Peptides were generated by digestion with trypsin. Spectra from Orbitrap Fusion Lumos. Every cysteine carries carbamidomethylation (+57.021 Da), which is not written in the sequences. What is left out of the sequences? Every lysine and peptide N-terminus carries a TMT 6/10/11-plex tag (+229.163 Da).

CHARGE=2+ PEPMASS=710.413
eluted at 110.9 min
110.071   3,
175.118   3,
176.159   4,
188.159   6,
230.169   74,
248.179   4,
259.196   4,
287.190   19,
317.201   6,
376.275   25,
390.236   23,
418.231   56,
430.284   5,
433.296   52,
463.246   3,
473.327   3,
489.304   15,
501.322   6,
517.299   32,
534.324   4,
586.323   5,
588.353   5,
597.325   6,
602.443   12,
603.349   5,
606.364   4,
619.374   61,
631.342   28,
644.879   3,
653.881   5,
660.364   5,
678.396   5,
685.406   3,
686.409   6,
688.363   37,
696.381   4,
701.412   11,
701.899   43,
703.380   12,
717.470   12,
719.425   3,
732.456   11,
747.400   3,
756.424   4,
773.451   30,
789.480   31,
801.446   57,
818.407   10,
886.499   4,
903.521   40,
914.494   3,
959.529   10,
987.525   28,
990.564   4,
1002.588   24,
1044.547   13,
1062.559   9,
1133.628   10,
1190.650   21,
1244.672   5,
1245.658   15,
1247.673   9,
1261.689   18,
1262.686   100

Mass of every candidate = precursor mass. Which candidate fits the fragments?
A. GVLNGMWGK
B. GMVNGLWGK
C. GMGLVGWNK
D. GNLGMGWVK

Which one? B, GMVNGLWGK. Looking at matched b and y ions, we get 8 for A, 16 for B, 6 for C and 4 for D.

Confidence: confident, 99%
Assignments: 376.275 is y1+, 433.296 is y2+, 619.374 is y3+, 732.456 is y4+, 789.480 is y5+, 903.521 is y6+, 1002.588 is y7+, 1133.628 is y8+, 287.190 is b1+, 418.231 is b2+, 517.299 is b3+, 631.342 is b4+, 688.363 is b5+, 801.446 is b6+, 987.525 is b7+, 1044.547 is b8+, 886.499 is y6-NH3+, 259.196 is a1+, 390.236 is a2+, 489.304 is a3+, 603.349 is a4+, 660.364 is a5+, 773.451 is a6+, 959.529 is a7+, 701.412 is parent-H2O++, 701.899 is parent-NH3++, 230.169 is tag ion